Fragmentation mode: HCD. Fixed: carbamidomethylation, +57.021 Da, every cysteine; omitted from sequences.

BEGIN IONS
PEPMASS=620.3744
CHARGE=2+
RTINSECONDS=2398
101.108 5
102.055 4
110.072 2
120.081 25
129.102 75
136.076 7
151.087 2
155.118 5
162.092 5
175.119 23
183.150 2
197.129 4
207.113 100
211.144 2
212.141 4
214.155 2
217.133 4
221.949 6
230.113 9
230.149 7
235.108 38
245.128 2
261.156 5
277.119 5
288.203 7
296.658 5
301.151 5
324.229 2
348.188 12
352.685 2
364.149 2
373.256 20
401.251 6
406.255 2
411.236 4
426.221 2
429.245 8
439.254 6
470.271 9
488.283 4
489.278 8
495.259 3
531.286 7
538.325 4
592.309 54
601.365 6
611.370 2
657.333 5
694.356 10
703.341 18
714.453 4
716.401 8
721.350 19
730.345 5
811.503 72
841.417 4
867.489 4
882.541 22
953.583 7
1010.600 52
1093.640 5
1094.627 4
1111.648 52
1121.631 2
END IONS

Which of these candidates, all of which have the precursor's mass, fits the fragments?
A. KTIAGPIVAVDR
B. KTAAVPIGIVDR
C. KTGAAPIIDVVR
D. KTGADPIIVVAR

C fits best.

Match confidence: very strong
Peak identities: a1 (101.108); y1 (175.119); b2-18 (212.141); int(TGA) (230.113); b2 (230.149); int(TGAA) (301.151); int(PII) (324.229); y3 (373.256); a5 (401.251); y7(2+) (406.255); b5-18 (411.236); b5 (429.245); int(PIID) (439.254); y4-18 (470.271); y4 (488.283); int(PIIDV) (538.325); y5 (601.365); precursor-18(2+) (611.370); y6 (714.453); y7 (811.503); b9 (867.489); y8 (882.541); y9 (953.583); y10 (1010.600); y11-18 (1093.640); y11-17 (1094.627); y11 (1111.648)